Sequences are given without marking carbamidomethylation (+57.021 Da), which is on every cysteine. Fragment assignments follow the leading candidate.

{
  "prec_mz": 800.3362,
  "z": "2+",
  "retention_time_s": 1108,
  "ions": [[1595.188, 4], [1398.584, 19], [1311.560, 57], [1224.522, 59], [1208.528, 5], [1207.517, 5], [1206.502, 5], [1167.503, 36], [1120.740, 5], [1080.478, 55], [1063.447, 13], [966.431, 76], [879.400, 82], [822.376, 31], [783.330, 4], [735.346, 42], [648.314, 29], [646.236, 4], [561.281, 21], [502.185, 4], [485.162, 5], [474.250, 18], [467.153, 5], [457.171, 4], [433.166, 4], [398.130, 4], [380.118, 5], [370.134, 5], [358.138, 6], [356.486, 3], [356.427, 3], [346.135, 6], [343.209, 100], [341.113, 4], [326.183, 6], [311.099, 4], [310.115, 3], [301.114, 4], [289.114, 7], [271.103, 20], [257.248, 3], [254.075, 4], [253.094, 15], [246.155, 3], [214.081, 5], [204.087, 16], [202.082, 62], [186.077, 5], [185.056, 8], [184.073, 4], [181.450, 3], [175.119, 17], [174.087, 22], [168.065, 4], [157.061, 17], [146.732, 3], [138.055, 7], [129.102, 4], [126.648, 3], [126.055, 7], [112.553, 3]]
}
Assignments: 175.119 -> y1 +R; 246.155 -> y2 +A; 343.209 -> y3 +P; 474.250 -> y4 +M; 561.281 -> y5 +S; 648.314 -> y6 +S; 735.346 -> y7 +S; 822.376 -> y8 +S; 879.400 -> y9 +G; 966.431 -> y10 +S; 1080.478 -> y11 +N; 1167.503 -> y12 +S; 1224.522 -> y13 +G; 1311.560 -> y14 +S; 1398.584 -> y15 +S; 202.082 -> b2 +NS; 289.114 -> b3 +S; 433.166 -> b5 +SG; 326.183 -> y3-17; 1063.447 -> y11-17; 184.073 -> b2-18; 185.056 -> b2-17; 271.103 -> b3-18; 358.138 -> b4-18; 502.185 -> b6-18; 174.087 -> a2; 346.135 -> internal SGSN
Candidate: NSSSGSNSGSSSSMPAR
Confidence in the match: 0.99
Close rivals: none
Mods: none; Precursor error: -0.8 ppm; Share of listed intensity explained: 82%; Protein match: Myocardin-related transcription factor B (Mrtfb, P59759); Species: Mus musculus; Precursor neutral mass: 1598.658 Da; Order taken from the database: N1-S2

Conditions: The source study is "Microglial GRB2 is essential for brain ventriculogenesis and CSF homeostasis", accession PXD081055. Species sampled: Mus musculus. Recorded for this sample: material: whole brain; genotype: wild type (Grb2 fl/fl control). Digestion: trypsin. The measurements used Q Exactive Plus as the mass spectrometer and HCD for fragmentation.